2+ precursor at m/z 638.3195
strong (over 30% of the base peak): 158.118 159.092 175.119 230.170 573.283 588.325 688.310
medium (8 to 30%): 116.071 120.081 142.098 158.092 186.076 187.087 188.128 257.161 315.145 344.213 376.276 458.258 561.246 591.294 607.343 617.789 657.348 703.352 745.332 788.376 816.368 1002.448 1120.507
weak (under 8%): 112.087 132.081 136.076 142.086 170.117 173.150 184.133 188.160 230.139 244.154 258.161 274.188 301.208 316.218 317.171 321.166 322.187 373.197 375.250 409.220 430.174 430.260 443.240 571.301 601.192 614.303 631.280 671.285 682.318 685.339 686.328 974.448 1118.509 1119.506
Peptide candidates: {"(tmt)-NNDN(deam)GAWVR": "99%"}
Modifications: a TMT 6/10/11-plex tag on the N-terminus and deamidation on N4
Molecular formula: C51[13C]4H83N16[15N]O18
Error: +3.0 ppm
Matched intensity: 64%
Bond coverage: 8 of 8
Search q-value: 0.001
From protein: Cell surface hyaluronidase (Cemip2, Q5FWI3)
Neutral mass: 1274.624 Da
Ions assigned: imm(R-NH3) = 112.087 | y1-NH3 = 158.092 | imm(W) = 159.092 | y1 = 175.119 | whole tag = 230.170 | y2-NH3 = 257.161 | y2 = 274.188 | internal GAW = 315.145 | a1 = 316.218 | b1 = 344.213 | internal N(deam)GAW = 430.174 | a2 = 430.260 | y3-NH3 = 443.240 | b2 = 458.258 | y5-NH3 = 571.301 | b3 = 573.283 | y5 = 588.325 | b4-NH3 = 671.285 | y6-NH3 = 686.328 | b4 = 688.310 | y6 = 703.352 | b5 = 745.332 | a6 = 788.376 | b6 = 816.368 | a7 = 974.448 | b7 = 1002.448

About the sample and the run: This sample is of Mus musculus origin. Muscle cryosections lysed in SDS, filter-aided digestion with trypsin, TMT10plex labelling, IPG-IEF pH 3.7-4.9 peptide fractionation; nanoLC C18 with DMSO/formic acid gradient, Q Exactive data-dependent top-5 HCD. Sample details: strain: C57BL/6 background; material: tibialis anterior muscle; health: mixed: healthy and Duchenne muscular dystrophy models; time: 80 weeks of age; multiplexed genotypes: wild type, mdx, mdx52 (3 mice each); fraction: IEF fraction 14. Protein cleavage by trypsin. Spectra were recorded on Q Exactive using HCD fragmentation.